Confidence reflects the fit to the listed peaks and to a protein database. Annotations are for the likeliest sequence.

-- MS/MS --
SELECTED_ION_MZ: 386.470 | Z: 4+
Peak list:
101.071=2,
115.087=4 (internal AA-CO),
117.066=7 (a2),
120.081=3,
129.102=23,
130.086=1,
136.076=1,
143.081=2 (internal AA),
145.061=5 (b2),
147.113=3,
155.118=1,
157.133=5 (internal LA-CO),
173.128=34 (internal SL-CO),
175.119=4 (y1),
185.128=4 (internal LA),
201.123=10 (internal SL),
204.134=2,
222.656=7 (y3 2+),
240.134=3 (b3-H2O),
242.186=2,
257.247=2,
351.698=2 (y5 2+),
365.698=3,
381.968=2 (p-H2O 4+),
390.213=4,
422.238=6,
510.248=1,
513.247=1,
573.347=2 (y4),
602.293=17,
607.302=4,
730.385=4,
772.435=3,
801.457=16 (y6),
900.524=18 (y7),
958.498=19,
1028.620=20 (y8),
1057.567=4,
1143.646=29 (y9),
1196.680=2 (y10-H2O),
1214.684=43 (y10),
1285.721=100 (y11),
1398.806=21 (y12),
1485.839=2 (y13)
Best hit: GSLAADKVVEEIRR
Confidence in the match: firm
Mods: none
Monoisotopic mass: 1541.8526 Da
Bonds covered: 12 of 13
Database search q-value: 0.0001
Precursor neutral mass: 1541.851 Da
Stretches of unproven order: I12-R13

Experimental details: The sample was sourced from Homo sapiens. Sample details: strain: HCT116; material: cells; treatment: DSP crosslinking; extract: immunoprecipitation, on-bead tryptic digest. The peptides result from digestion with trypsin. The mass spectrometer was Q Exactive Plus. The peak lists were processed by MaxQuant, which moves fragments of known charge to their 1+ m/z.